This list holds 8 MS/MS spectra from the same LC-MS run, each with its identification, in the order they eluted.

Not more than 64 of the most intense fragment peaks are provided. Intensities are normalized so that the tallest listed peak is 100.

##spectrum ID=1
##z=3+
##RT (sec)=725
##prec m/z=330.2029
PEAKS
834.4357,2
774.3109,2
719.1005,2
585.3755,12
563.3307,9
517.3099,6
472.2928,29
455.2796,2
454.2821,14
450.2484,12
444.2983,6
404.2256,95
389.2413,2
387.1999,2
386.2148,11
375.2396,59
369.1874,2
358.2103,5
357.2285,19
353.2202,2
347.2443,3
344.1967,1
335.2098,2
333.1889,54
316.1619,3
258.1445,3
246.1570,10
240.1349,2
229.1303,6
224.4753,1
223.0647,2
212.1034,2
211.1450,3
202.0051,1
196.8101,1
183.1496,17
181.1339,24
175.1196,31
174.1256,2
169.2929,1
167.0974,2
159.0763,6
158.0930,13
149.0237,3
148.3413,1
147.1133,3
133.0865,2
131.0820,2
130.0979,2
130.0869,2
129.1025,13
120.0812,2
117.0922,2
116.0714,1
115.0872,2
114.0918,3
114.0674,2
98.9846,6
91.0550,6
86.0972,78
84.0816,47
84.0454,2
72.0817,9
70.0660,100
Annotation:
70.0660: P immonium
72.0817: V immonium
84.0816: K-NH3 immonium
86.0972: L/I immonium
120.0812: F immonium
131.0820: int(AS-CO)
158.0930: y1-NH3
159.0763: int(AS)
167.0974: y3 2+
175.1196: y1
183.1496: int(PL-CO)
211.1450: int(PL)
229.1303: y2-NH3
246.1570: y2
316.1619: y3-NH3
333.1889: y3
344.1967: int(FVP)
347.2443: a3
357.2285: b3-H2O
358.2103: b3-NH3
375.2396: b3
386.2148: y4-H2O
387.1999: y4-NH3
404.2256: y4
444.2983: a4
454.2821: b4-H2O
472.2928: b4
517.3099: y5
585.3755: b5
What it could be: {"KFVPLASAR": "99%"}
PTMs: none
Cleavages seen: 6 of 8
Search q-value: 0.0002
From protein: Aspartate-semialdehyde dehydrogenase (asd, Q9ZK28)
Observed mass: 987.587 Da

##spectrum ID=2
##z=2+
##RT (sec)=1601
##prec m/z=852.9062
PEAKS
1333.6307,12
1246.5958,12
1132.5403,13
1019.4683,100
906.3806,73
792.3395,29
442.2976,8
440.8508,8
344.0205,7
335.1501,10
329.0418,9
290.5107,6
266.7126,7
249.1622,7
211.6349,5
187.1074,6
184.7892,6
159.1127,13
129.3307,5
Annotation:
159.1127: a2
187.1074: b2
335.1501: y2
792.3395: y7
906.3806: y8
1019.4683: y9
1132.5403: y10
1246.5958: y11
1333.6307: y12
What it could be: {"SVANSNIINGNNTAC[+57.0215]R": "99%"}
PTMs: carbamidomethylation on C15
Cleavages seen: 8 of 15
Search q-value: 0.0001
Observed mass: 1703.798 Da

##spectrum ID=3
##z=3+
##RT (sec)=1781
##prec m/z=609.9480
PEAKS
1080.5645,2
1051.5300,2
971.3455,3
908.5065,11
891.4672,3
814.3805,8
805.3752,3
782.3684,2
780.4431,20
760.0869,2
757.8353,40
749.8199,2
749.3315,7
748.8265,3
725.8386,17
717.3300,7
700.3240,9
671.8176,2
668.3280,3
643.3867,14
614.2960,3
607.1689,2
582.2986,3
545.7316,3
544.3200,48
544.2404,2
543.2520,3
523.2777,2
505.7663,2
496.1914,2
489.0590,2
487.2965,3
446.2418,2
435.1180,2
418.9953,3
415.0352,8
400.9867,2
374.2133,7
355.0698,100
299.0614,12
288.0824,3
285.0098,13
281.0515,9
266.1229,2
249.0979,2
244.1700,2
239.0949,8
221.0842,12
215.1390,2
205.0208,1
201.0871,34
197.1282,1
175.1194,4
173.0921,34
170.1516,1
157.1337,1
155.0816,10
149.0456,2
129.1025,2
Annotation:
173.0921: a2
175.1194: y1
201.0871: b2
266.1229: int(QH)
288.0824: int(DGD)
374.2133: y3
435.1180: int(DGDM[+15.9949])
446.2418: y8-NH3 2+
487.2965: y4
543.2520: y15 3+
544.3200: y5
582.2986: y11-CH4SO 2+
614.2960: y11 2+
643.3867: y6
668.3280: y13-CH4SO 2+
671.8176: y12 2+
700.3240: y13 2+
725.8386: y14-CH4SO 2+
748.8265: y14-H2O 2+
749.3315: y14-NH3 2+
757.8353: y14 2+
780.4431: y7
805.3752: y15-H2O 2+
814.3805: y15 2+
891.4672: y8-NH3
908.5065: y8
1080.5645: y10
What it could be: {"AEIDGDM[+15.9949]GDQHVGLQAR": "99%"}
PTMs: oxidation on M7
Cleavages seen: 13 of 16
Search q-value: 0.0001
From protein: Protein RecA (recA, P42445)
Observed mass: 1826.822 Da

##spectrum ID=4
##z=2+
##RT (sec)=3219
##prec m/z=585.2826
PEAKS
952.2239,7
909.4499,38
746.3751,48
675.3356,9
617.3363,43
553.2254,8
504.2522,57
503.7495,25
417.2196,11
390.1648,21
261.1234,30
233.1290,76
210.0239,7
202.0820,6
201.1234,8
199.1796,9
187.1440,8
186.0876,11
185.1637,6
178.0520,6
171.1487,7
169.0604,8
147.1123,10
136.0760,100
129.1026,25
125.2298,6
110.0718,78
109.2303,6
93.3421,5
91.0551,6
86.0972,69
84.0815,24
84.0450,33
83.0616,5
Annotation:
84.0450: E-H2O immonium
86.0972: L/I immonium
136.0760: Y immonium
186.0876: int(GQ)
201.1234: int(LS)
202.0820: int(SGG)
233.1290: a2
261.1234: b2
390.1648: int(PYE)
417.2196: y4
503.7495: y9 2+
504.2522: y5
553.2254: b4
617.3363: y6
746.3751: y7
909.4499: y8
What it could be: {"YPYELSGGQR": "99%"}
PTMs: none
Cleavages seen: 6 of 9
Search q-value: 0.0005
Observed mass: 1168.551 Da

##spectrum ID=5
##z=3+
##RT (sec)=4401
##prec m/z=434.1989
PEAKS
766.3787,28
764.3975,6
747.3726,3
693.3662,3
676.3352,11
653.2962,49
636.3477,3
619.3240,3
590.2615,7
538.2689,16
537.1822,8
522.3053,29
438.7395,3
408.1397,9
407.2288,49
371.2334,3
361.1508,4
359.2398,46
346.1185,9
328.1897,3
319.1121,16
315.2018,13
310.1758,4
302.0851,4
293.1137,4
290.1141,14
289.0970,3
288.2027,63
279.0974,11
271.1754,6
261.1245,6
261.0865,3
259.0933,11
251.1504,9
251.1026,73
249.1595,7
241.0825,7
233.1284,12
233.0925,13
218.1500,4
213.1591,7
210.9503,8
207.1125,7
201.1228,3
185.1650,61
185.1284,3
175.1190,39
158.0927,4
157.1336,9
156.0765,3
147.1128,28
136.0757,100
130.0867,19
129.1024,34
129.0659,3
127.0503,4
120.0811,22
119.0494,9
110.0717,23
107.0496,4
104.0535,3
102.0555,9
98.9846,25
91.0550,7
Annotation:
102.0555: E immonium
129.0659: int(AG)
136.0757: Y immonium
157.1336: int(AI-CO)
158.0927: y1-NH3
175.1190: y1
185.1284: int(AI)
241.0825: int(EE-H2O)
251.1026: a2
259.0933: int(EE)
261.0865: b2-H2O
271.1754: y2-NH3
279.0974: b2
288.2027: y2
293.1137: int(YE)
359.2398: y3
408.1397: b3
522.3053: y4
537.1822: b4
619.3240: y5-NH3
636.3477: y5
676.3352: y6-NH3
693.3662: y6
747.3726: y7-NH3
764.3975: y7
What it could be: {"DYEEAGNYAIR": "99%"}
PTMs: none
Cleavages seen: 9 of 10
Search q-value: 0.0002
Observed mass: 1299.575 Da
Likely co-fragmented peptide: VLDMPYK (2+), giving y1 147.1128, b2 213.1591, y2 310.1758, y3 407.2288, y4 538.2689, y5 653.2962, y6 766.3787

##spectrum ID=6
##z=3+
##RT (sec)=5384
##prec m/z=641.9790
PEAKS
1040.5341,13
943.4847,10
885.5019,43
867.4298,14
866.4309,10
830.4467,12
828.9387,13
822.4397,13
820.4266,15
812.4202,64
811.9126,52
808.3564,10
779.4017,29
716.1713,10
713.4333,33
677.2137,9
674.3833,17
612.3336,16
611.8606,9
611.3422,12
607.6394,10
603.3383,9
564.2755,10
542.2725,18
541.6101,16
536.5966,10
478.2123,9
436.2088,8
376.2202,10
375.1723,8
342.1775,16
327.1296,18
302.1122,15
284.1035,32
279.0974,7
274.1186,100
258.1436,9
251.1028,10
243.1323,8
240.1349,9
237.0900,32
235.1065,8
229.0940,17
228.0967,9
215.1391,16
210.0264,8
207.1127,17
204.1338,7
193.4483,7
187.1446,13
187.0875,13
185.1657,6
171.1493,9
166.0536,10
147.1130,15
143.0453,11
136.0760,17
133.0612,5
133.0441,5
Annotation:
147.1130: y1
258.1436: y2-NH3
274.1186: a2
284.1035: b2-H2O
302.1122: b2
327.1296: int(PND)
376.2202: y3
541.6101: y14 3+
603.3383: y5
674.3833: y6
811.9126: y14 2+
812.4202: y14 2+ iso1
What it could be: {"DWPNDIKDEHANITQK": "90%"}
PTMs: none
Cleavages seen: 5 of 15
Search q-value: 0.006
Observed mass: 1922.915 Da

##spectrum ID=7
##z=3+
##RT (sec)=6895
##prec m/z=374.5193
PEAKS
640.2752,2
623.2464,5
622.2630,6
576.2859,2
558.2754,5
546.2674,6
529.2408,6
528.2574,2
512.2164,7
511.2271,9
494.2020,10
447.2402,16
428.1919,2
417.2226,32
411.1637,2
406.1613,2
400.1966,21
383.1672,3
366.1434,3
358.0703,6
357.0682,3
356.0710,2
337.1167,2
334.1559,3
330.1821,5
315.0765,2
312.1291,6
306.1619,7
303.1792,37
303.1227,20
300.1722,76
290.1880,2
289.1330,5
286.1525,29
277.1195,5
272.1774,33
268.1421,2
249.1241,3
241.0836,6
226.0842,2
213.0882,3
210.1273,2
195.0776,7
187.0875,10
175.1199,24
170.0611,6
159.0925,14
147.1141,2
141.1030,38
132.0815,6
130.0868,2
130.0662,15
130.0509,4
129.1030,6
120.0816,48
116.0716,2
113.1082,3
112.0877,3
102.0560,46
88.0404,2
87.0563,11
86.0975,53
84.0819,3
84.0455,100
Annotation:
84.0455: E-H2O immonium
86.0975: L/I immonium
87.0563: N immonium
102.0560: E immonium
112.0877: R-NH3 immonium
120.0816: F immonium
159.0925: W immonium
175.1199: y1
249.1241: int(FE-CO)
272.1774: a2
277.1195: int(FE)
286.1525: y2-NH3
300.1722: b2
303.1792: y2
306.1619: int(WF-CO)
334.1559: int(WF)
400.1966: y3-NH3
406.1613: int(FEE)
417.2226: y3
447.2402: b3
528.2574: y4-H2O
529.2408: y4-NH3
546.2674: y4
558.2754: b4-H2O
576.2859: b4
What it could be: {"IWFEENQR": "90%"}
PTMs: none
Cleavages seen: 6 of 7
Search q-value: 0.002
Observed mass: 1120.536 Da

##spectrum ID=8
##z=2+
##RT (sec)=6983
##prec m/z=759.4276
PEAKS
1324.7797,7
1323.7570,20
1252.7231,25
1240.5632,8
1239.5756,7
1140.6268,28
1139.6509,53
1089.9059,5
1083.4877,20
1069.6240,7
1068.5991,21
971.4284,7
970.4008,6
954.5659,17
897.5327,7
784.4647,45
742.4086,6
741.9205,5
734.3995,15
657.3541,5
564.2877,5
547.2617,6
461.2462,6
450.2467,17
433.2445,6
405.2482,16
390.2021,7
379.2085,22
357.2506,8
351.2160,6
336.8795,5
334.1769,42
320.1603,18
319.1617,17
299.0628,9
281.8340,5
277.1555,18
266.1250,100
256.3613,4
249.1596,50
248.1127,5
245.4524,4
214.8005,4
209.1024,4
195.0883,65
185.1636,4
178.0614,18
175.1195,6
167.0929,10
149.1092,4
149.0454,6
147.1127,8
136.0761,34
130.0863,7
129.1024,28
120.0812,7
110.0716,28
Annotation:
110.0716: H immonium
167.0929: a2
175.1195: y1
195.0883: b2
209.1024: int(HA)
248.1127: b3-H2O
266.1250: b3
351.2160: a4
379.2085: b4
390.2021: y3
450.2467: b5
461.2462: y4
547.2617: b6-NH3
564.2877: b6
734.3995: b8
784.4647: y7
954.5659: y9
1068.5991: y10
1139.6509: y11
1252.7231: y12
1323.7570: y13
What it could be: {"GHAIANGLPLIATNR": "99%"}
PTMs: none
Cleavages seen: 9 of 14
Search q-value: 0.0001
Observed mass: 1516.841 Da

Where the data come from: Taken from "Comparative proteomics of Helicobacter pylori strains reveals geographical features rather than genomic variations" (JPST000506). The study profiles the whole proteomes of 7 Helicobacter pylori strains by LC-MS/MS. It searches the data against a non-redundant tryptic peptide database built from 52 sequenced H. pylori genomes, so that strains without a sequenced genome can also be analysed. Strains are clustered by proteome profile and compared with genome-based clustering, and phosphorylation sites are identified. Conditions of this sample: organism: Helicobacter pylori. The digesting enzyme was trypsin.